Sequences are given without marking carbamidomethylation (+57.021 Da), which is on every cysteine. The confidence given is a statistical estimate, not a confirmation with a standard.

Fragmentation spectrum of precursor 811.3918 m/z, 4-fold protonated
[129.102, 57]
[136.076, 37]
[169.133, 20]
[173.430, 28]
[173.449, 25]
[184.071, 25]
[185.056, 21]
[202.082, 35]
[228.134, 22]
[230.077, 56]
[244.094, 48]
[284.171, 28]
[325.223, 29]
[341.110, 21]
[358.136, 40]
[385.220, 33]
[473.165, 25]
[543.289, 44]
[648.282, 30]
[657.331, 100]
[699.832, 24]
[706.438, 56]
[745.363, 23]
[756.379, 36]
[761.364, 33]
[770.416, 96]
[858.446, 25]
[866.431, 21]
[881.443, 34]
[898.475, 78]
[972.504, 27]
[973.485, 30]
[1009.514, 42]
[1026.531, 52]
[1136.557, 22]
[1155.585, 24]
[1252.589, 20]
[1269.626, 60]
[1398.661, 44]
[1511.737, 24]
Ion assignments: 284.171 -> y2 +HK, 385.220 -> y3 +T, 543.289 -> y5 +SA, 657.331 -> y6 +N, 770.416 -> y7 +L, 898.475 -> y8 +Q, 1026.531 -> y9 +Q, 1155.585 -> y10 +E, 1269.626 -> y11 +N, 1398.661 -> y12 +E, 699.832 -> y12^2+, 1511.737 -> y13 +L, 756.379 -> y13^2+, 1136.557 -> y19^2+, 230.077 -> b2 +ND, 358.136 -> b3 +Q, 473.165 -> b4 +D, 129.102 -> y1-H2O, 881.443 -> y8-NH3, 1009.514 -> y9-NH3, 1252.589 -> y11-NH3, 341.110 -> b3-NH3, 202.082 -> a2, 228.134 -> internal LN, 244.094 -> internal DQ, 325.223 -> internal PVK, 648.282 -> internal PCYLN, 761.364 -> internal PCYLNI, 136.076 -> Imm-Y
Proposed peptides:
* NDQDSSPVKPCYLNILENEQQLNSATHK	almost certain, 99%
Molecular formula: C136H216N40O50S
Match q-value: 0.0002
Protein: Pericentriolar material 1 protein (Pcm1, Q9R0L6)
Protein positions: 1863-1890
Precursor neutral mass: 3241.538 Da
Order not shown by the fragments: N1-D2, S5-K9, P10-I15, S24-A25, H27-K28

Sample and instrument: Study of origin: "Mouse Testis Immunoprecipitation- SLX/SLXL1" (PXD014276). The sample material stems from Mus musculus. Sample conditions: material: testis lysate; treatment: SLX/SLXL1 antibody immunoprecipitation. Enzyme: trypsin. How were the ions fragmented? By HCD.